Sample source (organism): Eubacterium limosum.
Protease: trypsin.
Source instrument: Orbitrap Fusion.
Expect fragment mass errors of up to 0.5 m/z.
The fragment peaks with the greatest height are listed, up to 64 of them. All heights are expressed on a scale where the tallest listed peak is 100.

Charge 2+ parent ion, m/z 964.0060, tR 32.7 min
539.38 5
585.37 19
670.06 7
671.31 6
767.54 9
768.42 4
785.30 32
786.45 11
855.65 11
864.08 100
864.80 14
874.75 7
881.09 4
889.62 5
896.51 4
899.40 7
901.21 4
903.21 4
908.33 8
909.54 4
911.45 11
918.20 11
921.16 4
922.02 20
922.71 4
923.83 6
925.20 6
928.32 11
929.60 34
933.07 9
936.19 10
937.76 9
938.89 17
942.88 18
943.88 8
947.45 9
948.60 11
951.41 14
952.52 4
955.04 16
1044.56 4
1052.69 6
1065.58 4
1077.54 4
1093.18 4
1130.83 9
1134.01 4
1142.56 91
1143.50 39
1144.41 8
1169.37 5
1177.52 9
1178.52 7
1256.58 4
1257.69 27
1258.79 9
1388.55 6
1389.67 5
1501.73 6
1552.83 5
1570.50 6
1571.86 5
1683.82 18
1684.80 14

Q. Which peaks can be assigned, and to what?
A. y7 671.31, y12 1142.56, y13 1257.69, y14 1388.55, y15 1501.73, y17^2 864.08, b7 785.30, b12 1256.58, b17 1683.82, b7-18 767.54, b16-18 1552.83, a9 911.45, a11 1065.58, parent-18^2 955.04, b7 isotope 786.45, y12 isotope 1143.50, y13 isotope 1258.79, y14 isotope 1389.67, b17 isotope 1684.80

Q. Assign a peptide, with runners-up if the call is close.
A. ISPQLMDPGPGYGGSILPK
ID confidence: 99%
Also possible: none in contention

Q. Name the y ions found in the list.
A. y7, y12, y13, y14, y15 and y17.